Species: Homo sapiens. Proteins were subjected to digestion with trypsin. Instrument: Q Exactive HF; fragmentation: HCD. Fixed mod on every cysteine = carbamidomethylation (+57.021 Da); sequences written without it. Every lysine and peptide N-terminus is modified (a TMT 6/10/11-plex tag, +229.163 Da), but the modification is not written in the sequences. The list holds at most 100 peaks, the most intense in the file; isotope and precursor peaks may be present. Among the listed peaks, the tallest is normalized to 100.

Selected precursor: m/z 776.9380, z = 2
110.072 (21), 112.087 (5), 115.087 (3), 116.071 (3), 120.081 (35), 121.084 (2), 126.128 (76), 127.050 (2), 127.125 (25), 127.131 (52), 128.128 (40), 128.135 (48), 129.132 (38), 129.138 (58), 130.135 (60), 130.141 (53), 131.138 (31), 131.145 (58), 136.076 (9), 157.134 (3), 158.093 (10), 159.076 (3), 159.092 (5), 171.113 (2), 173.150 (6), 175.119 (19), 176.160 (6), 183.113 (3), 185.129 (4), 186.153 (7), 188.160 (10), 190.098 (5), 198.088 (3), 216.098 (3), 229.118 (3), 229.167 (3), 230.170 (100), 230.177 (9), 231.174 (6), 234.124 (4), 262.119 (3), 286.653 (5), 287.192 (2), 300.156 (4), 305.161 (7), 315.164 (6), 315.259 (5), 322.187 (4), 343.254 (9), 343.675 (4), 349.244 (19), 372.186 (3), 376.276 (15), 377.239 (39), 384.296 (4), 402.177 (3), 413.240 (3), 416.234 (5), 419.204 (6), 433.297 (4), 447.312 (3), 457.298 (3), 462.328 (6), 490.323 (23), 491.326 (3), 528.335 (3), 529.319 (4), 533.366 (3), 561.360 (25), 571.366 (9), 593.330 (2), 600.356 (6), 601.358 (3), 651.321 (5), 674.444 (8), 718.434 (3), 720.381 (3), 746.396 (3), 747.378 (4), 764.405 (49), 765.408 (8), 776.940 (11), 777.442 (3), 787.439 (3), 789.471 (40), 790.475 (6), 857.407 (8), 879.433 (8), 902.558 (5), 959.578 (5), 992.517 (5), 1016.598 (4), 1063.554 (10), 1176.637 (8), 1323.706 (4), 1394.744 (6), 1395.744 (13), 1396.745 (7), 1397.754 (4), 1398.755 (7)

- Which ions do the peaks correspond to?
  112.09 imm(R-NH3), 120.08 imm(F), 121.08 imm(F) M+1, 126.13 reporter, 127.13 reporter, 127.13 reporter, 128.13 reporter, 128.14 reporter, 129.13 reporter, 129.14 reporter, 130.14 reporter, 130.14 reporter, 131.14 reporter, 131.15 reporter, 157.13 internal LA-CO, 158.09 y1-NH3, 159.08 internal GT, 171.11 internal LG, 175.12 y1, 185.13 internal LA, 198.09 internal TN-H2O, 216.10 internal TN, 229.12 internal LD, 230.17 intact tag, 231.17 intact tag M+1, 234.12 internal NF-CO, 262.12 internal NF, 300.16 internal ALD, 305.16 y2-NH3, 322.19 y2, 349.24 a1, 377.24 b1, 413.24 internal LALD, 419.20 y3-NH3, 462.33 a2, 490.32 b2, 491.33 b2 M+1, 533.37 a3, 561.36 b3, 651.32 y6, 674.44 b4, 746.40 y7-H2O, 747.38 y7-NH3, 764.41 y7, 765.41 y7 M+1, 776.94 precursor++, 777.44 precursor++ M+1, 789.47 b5, 790.48 b5 M+1, 879.43 y8, 902.56 b6, 959.58 b7, 992.52 y9, 1016.60 b8, 1063.55 y10, 1176.64 y11

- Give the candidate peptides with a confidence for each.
  FLALDLGGTNFR - very high

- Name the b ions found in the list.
  b1, b2, b3, b4, b5, b6, b7 and b8.

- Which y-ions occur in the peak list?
  y1, y2, y6, y7, y8, y9, y10 and y11.